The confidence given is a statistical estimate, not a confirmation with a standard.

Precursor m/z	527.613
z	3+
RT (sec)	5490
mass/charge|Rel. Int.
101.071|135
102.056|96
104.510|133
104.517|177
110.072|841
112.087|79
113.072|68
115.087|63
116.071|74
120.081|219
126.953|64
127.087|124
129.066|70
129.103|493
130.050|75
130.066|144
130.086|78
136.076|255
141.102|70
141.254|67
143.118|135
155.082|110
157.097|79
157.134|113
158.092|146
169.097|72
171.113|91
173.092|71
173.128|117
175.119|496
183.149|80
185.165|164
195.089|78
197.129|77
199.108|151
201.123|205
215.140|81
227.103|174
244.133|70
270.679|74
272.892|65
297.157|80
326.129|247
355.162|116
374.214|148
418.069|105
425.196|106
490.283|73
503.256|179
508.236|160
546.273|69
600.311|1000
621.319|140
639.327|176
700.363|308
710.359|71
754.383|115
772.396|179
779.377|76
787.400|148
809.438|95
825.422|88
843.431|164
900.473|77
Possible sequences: {"MGHVTIVAATPEQAR": "near certain, 99%"}
Share of listed intensity explained: 61%; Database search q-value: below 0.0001; Taxon: Bordetella bronchiseptica; Residues the ladder does not order: M1-H3, T5-I6, A9-T10, Q13-A14
Marked peaks:
  101.07 imm(Q)
  102.06 imm(E)
  110.07 imm(H)
  112.09 imm(R-NH3)
  143.12 int. VA-CO
  155.08 int. AT-H2O
  158.09 y(1)-NH3
  171.11 int. VA
  173.09 int. AT
  173.13 int. VT-CO
  175.12 y(1)
  195.09 int. GH
  197.13 int. TI-H2O
  199.11 int. TP
  201.12 int. VT
  215.14 int. TI
  227.10 int. PE
  326.13 b(3)
  355.16 int. PEQ
  374.21 y(3)
  425.20 b(4)
  503.26 y(4)
  508.24 b(5)-H2O
  600.31 y(5)
  621.32 b(6)-H2O
  639.33 b(6)
  754.38 y(7)-H2O
  772.40 y(7)
  809.44 b(8)
  825.42 y(8)-H2O
  843.43 y(8)

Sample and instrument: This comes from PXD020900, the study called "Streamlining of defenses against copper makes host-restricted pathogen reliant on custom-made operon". The biological material was derived from Bordetella bronchiseptica. Recorded for this sample: material: cells; medium: Stainer-Scholte medium. Proteins were cut into peptides with trypsin. Spectra from Q Exactive.